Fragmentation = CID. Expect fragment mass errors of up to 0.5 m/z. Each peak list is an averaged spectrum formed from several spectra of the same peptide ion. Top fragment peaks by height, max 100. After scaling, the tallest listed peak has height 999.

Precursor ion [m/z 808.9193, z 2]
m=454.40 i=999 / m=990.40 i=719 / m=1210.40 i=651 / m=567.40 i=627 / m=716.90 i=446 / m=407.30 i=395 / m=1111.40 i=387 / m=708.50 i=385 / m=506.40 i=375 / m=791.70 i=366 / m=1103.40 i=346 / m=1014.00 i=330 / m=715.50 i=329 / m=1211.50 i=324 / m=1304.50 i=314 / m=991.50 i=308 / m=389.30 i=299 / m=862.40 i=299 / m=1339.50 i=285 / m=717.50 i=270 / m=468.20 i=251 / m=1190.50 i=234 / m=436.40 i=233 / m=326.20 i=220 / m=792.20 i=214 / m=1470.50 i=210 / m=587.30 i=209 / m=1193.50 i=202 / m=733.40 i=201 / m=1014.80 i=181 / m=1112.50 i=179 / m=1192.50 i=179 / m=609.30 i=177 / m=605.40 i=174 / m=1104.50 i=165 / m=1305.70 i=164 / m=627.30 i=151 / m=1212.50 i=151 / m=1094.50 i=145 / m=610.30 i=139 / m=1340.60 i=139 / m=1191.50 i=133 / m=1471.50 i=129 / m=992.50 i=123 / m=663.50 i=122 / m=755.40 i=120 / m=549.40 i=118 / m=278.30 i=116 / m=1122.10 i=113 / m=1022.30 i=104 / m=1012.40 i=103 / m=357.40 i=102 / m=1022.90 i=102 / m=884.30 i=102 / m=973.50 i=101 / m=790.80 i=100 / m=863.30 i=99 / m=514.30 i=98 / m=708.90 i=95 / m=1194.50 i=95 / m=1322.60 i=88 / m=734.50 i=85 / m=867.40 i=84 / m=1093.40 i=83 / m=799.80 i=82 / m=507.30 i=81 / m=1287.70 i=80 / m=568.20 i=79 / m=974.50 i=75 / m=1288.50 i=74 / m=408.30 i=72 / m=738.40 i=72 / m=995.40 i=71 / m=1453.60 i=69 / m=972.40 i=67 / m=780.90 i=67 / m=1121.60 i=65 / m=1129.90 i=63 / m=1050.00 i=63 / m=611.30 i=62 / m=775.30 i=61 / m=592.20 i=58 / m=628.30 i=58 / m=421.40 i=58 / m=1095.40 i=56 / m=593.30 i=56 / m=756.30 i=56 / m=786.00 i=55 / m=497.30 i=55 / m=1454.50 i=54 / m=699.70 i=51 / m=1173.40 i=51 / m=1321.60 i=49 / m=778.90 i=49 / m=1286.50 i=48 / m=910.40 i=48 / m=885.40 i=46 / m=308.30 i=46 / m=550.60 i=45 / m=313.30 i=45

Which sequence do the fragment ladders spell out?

The precursor ion (m/z 808.9193, charge 2+) has a neutral mass of 1615.824 Da.

The y series goes from the C-terminus, and its starting value is water plus a proton (19.018):
y(n) 407.30: +388.28 = a stretch that the mass alone does not identify
y(n) 506.40: +99.10 = V
y(n) 605.40: +99.00 = V
y(n) 733.40: +128.00 = K/Q
y(n) 862.40: +129.00 = E
y(n) 990.40: +128.00 = K/Q
y(n) 1103.40: +113.00 = L/I
y(n) 1190.50: +87.10 = S
y(n) 1304.50: +114.00 = N
Step from the final y ion to the whole peptide (MH+): 312.33 = possibly R + R

The b ladder begins at 1.007 (a proton) and is read from the N-terminus:
b(n) 313.30: +312.29 = possibly R + R
b(n) 514.30: +201.00 = possibly N + S
b(n) 627.30: +113.00 = L/I
b(n) 755.40: +128.10 = K/Q
b(n) 884.30: +128.90 = E
b(n) 1012.40: +128.10 = K/Q
b(n) 1111.40: +99.00 = V
b(n) 1210.40: +99.00 = V
b(n) 1339.50: +129.10 = E
b(n) 1470.50: +131.00 = M
Taking water and the last b ion from MH+ leaves 128.32 = K/Q

What the steps support is (312.29 Da)NSL(K/Q)E(K/Q)VVEM(K/Q); they leave the rest open. Any L could be I.

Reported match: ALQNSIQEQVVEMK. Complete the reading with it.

ALQ accounts for the 312.29 gap (calc. 312.180).
The peptide's calculated mass is 1615.824 Da.

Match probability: 99%
Peaks accounted for:
- b3, 313.30
- y3, 407.30
- y3 iso1, 408.30
- b5-17, 497.30
- y4, 506.40
- y4 iso1, 507.30
- b5, 514.30
- y5, 605.40
- b6-18, 609.30
- b6, 627.30
- b6 iso1, 628.30
- y12(2+), 716.90
- y6, 733.40
- y6 iso1, 734.50
- b7-17, 738.40
- b7, 755.40
- b7 iso1, 756.30
- precursor-18(2+), 799.80
- y7, 862.40
- y7 iso1, 863.30
- b8-17, 867.40
- b8, 884.30
- b8 iso1, 885.40
- y8-18, 972.40
- y8, 990.40
- y8 iso1, 991.50
- b9-17, 995.40
- b9, 1012.40
- b10-18, 1093.40
- b10-17, 1094.50
- b10-17 iso1, 1095.40
- y9, 1103.40
- y9 iso1, 1104.50
- b10, 1111.40
- b10 iso1, 1112.50
- y10-17, 1173.40
- y10, 1190.50
- y10 iso1, 1191.50
- b11-18, 1192.50
- b11-17, 1193.50
- b11-17 iso1, 1194.50
- b11, 1210.40
- b11 iso1, 1211.50
- y11-18, 1286.50
- y11, 1304.50
- y11 iso1, 1305.70
- b12-18, 1321.60
- b12-17, 1322.60
- b12, 1339.50
- b12 iso1, 1340.60
- b13-17, 1453.60
- b13-17 iso1, 1454.50
- b13, 1470.50
- b13 iso1, 1471.50